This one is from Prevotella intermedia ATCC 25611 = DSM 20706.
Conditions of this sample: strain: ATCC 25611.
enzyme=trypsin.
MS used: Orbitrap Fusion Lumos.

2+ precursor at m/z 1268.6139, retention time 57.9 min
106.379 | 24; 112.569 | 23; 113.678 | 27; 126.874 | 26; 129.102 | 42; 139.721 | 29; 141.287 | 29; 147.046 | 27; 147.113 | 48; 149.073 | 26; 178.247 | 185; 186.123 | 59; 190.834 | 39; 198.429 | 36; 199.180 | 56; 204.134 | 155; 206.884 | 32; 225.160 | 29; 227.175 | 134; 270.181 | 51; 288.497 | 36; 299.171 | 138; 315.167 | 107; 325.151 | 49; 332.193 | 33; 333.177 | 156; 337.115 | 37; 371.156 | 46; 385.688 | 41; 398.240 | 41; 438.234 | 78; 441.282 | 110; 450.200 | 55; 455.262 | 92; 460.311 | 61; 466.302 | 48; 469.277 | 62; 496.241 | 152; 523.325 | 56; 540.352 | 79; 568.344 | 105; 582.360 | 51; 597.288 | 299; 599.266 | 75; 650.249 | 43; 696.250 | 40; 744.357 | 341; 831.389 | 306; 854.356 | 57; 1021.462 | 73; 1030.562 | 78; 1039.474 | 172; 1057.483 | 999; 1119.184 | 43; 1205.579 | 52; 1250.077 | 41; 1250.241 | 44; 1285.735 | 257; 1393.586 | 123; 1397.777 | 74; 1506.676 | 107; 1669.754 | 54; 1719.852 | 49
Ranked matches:
1) VGLQGIIDAYLGKC[Trioxidation]PESFTYEGK [moderate]
Observed mass: 2535.213 Da
Labelled peaks: {"129.102": "a2+", "147.113": "y1+", "186.123": "y2-H2O+", "199.180": "int. II-CO", "204.134": "y2+", "227.175": "int. II", "270.181": "b3+", "299.171": "int. GLQ", "315.167": "y3-H2O+", "333.177": "y3+", "337.115": "int. GKC[Trioxidation]", "398.240": "b4+", "438.234": "b5-NH3+", "450.200": "int. LGKC[Trioxidation]", "455.262": "b5+", "496.241": "y4+", "540.352": "a6+", "568.344": "b6+", "597.288": "y5+", "744.357": "y6+", "831.389": "y7+", "1030.562": "b10+", "1039.474": "y9-H2O+", "1057.483": "y9+", "1393.586": "y12+", "1506.676": "y13+", "1669.754": "y14+"}